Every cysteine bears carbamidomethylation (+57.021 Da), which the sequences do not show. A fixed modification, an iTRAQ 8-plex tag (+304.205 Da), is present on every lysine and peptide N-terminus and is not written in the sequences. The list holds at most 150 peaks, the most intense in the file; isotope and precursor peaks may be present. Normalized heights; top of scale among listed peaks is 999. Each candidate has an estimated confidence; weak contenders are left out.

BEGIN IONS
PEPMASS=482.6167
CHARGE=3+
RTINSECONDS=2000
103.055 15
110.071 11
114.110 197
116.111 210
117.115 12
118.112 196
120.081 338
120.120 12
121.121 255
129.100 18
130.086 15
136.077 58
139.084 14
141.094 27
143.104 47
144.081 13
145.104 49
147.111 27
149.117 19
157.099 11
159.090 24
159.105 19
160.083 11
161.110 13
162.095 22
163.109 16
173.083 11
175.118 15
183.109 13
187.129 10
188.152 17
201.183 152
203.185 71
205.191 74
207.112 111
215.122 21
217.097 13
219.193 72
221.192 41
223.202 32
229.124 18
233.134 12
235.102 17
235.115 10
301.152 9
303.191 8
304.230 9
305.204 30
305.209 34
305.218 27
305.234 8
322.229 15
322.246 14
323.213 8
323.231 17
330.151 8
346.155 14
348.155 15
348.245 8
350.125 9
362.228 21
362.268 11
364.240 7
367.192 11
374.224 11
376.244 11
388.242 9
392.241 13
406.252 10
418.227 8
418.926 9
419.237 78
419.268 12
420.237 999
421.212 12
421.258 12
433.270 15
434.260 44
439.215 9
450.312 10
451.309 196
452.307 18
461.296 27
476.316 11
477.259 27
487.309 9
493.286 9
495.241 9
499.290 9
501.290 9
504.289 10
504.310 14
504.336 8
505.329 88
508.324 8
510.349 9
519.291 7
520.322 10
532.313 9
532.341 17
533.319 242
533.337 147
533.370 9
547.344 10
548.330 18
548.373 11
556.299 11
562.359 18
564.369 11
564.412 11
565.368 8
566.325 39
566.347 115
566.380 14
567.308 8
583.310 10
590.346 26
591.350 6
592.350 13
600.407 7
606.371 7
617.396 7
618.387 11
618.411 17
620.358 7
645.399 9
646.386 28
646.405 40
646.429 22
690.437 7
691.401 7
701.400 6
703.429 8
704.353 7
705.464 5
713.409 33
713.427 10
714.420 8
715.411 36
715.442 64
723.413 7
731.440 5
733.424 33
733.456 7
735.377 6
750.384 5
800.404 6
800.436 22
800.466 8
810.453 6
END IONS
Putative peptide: DILSFDK (0.99)
Formula: C52[13C]14H108N14[15N]2O19; Calculated monoisotopic mass: 1444.8387 Da; Precursor error: -7.2 ppm; Backbone bonds with an ion: 6 of 6; Species: Felis catus; Measured neutral mass: 1444.828 Da
Annotation:
b1 420.237
reporter ion 121.121
b2 533.319
reporter ion 116.111
reporter ion 114.110
reporter ion 118.112
y1 451.309
y2 566.347
a2 505.329
b3 646.405
b4-H2O 715.411
tag ion 305.209
y3 713.409
b4 733.424
y4 800.436
y2-H2O 548.330
a3 618.411
a1 392.241
reporter ion 120.120
reporter ion 117.115

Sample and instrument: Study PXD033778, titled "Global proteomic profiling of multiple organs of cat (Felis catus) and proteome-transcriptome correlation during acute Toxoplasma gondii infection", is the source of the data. Sample origin: Felis catus. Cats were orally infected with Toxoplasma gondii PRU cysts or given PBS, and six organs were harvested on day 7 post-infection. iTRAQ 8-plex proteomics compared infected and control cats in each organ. Experimental condition: time: 7 days post-infection. Protease for the digest: trypsin. The mass spectrometer used for acquisition was TripleTOF 5600.